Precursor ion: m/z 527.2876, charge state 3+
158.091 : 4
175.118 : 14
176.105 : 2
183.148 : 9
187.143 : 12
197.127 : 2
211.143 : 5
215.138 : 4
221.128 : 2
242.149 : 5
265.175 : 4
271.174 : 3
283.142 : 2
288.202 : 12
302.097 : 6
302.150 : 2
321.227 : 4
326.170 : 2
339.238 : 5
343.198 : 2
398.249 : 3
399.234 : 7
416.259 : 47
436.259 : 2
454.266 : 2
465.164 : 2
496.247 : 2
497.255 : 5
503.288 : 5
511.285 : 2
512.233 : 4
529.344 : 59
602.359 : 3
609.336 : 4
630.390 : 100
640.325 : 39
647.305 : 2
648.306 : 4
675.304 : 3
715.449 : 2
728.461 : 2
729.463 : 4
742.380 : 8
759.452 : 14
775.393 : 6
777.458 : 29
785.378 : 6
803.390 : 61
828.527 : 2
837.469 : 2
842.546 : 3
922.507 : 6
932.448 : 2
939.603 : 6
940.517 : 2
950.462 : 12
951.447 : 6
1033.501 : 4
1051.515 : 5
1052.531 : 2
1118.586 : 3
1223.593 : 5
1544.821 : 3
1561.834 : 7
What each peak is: 158.091 y1-NH3, 175.118 y1, 183.148 int PL-CO, 187.143 int TL-CO, 197.127 int TL-H2O, 211.143 int PL, 215.138 int TL, 242.149 int LQ, 265.175 y4(2+), 271.174 y2-NH3, 288.202 y2, 302.097 int DGE, 321.227 b3-H2O, 326.170 int PLD, 339.238 b3, 343.198 int TLQ, 398.249 y3-H2O, 399.234 y3-NH3, 416.259 y3, 454.266 b4, 511.285 b5, 512.233 int PLDGE, 529.344 y4, 630.390 y5, 640.325 b6, 759.452 y6-H2O, 775.393 a7, 777.458 y6, 785.378 b7-H2O, 803.390 b7, 922.507 y7-H2O, 932.448 b8-H2O, 940.517 y7, 950.462 b8, 1033.501 b9-H2O, 1052.531 y8-NH3, 1223.593 y10-H2O
Interpretation: KPLDGEYFTLQIR
Probability: 0.99
Mods: none | Calculated mass: 1578.8406 Da | Matched intensity: 85% | Neutral mass: 1578.841 Da | Order taken from the database: K1-L3

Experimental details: Source organism: Homo sapiens. The digest was prepared with trypsin. Instrument of acquisition: Q Exactive. Charge deconvolution was applied to those fragments whose charge was readable.